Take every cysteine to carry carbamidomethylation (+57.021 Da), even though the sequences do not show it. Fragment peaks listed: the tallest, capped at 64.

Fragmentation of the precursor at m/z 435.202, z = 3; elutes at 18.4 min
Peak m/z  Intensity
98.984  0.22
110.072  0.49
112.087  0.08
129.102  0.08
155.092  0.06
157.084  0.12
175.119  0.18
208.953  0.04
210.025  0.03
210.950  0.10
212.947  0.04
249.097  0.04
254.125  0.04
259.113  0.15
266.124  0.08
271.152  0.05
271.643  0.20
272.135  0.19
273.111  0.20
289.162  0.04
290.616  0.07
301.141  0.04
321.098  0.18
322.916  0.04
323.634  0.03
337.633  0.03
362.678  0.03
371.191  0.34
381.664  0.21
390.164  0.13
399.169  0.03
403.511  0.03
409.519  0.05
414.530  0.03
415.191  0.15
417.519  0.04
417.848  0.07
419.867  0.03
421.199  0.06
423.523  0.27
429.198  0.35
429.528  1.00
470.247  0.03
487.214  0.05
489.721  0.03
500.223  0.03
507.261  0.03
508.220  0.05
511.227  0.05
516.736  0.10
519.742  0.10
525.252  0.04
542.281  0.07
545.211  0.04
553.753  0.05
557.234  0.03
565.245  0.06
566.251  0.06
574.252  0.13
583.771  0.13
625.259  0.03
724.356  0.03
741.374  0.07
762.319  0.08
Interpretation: HQLQEANRNR + a calcium ion in place of two protons (+37.947 Da) (site open) [90%]
Peak labels: 110.072: H immonium | 112.087: R-NH3 immonium | 175.119: y1 | 249.097: b2-NH3 | 266.124: b2 | 271.152: y2-H2O | 271.643: y4-NH3(2+) | 272.135: y2-NH3 | 289.162: y2 | 337.633: b5(2+) | 390.164: y6-H2O(2+) | 399.169: y6(2+) | 429.198: p-H2O(3+) | 429.528: p-NH3(3+) | 508.220: b8(2+) | 511.227: y8-NH3(2+) | 519.742: y8(2+) | 542.281: y4-NH3 | 565.245: b9(2+) | 583.771: y9(2+)

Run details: Organisms in this study: Homo sapiens and Mus musculus. enzyme=trypsin. The experiment used Q Exactive as its mass spectrometer.